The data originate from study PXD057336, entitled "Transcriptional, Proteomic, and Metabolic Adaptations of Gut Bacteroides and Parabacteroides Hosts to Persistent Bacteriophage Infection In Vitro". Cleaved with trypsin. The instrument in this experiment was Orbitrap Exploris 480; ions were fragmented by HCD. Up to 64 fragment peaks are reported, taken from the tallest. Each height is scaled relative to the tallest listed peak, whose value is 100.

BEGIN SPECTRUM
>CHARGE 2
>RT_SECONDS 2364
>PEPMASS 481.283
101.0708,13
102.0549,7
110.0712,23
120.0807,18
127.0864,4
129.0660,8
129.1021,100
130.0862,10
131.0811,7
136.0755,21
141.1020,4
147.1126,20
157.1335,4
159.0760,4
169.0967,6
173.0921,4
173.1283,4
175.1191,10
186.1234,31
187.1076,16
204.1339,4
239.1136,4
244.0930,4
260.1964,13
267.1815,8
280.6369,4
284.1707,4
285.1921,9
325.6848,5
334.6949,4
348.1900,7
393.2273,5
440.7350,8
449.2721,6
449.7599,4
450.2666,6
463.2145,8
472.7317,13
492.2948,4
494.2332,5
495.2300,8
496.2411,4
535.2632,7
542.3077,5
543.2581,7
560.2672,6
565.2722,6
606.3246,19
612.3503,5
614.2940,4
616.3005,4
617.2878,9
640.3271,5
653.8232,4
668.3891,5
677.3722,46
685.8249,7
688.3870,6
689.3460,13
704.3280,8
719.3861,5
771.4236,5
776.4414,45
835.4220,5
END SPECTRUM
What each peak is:
ion	m/z
y1 +R	175.1191
y3 +AF	393.2273
y4 +V	492.2948
y6 +AN	677.3722
y7 +V	776.4414
b2 +GK	186.1234
b3 +V	285.1921
b2-NH3	169.0967
b3-H2O	267.1815
imm(F)	120.0807
Candidate sequences:
1) GKVANVAFR 0.99
PTMs: none
Chemical formula: C43H72N14O11
Explained intensity: 27%
Bond coverage: 5 of 8
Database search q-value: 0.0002
Species: Bacteroides intestinalis
Neutral mass: 960.551 Da